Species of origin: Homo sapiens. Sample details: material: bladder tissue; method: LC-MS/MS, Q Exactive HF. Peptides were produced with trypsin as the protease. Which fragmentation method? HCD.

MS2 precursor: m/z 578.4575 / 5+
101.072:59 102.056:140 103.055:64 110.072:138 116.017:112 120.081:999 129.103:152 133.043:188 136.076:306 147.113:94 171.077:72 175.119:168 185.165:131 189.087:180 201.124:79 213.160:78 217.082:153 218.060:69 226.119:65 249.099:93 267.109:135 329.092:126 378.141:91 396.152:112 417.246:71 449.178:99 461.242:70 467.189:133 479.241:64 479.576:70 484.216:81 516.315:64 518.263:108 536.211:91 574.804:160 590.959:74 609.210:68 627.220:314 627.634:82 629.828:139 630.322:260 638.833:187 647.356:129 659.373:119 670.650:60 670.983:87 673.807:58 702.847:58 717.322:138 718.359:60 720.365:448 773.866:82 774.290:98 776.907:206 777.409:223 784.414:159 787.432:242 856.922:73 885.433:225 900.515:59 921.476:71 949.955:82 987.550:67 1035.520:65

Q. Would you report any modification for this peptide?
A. Affirmative: carbamidomethylation on C5 and carbamidomethylation on C11.

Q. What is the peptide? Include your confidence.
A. EHEAC(cam)FSEEGC(cam)LYQLNHHMEVLR
Confidence in the match: 99%

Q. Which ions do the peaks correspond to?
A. y1 = 175.119 | y4 = 516.315 | y5 = 647.356 | y6 = 784.414 | y7 = 921.476 | y7++ = 461.242 | y8 = 1035.520 | y8++ = 518.263 | y9++ = 574.804 | y10++ = 638.833 | y11++ = 720.365 | y12++ = 776.907 | y13++ = 856.922 | y14++ = 885.433 | y15++ = 949.955 | b2 = 267.109 | b3 = 396.152 | b4 = 467.189 | b5 = 627.220 | b6 = 774.290 | y10-H2O++ = 629.828 | b2-H2O = 249.099 | b3-H2O = 378.141 | b4-H2O = 449.178 | b5-H2O = 609.210 | a1 = 102.056 | int(VL-CO) = 185.165 | int(SE-CO) = 189.087 | int(VL) = 213.160 | int(SE) = 217.082 | int(GC(cam)) = 218.060 | immonium Q = 101.072 | immonium H = 110.072 | immonium F = 120.081 | immonium C(cam) = 133.043 | immonium Y = 136.076 | y12++ iso1 = 777.409

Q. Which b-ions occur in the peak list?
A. b2, b3, b4, b5 and b6.

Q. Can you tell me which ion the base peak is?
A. m/z 120.081 corresponds to immonium F, i.e. the immonium ion of phenylalanine.

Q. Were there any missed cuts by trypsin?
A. None present.

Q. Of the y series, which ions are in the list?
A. y1, y4, y5, y6, y7, y8, y9, y10, y11, y12, y13, y14 and y15.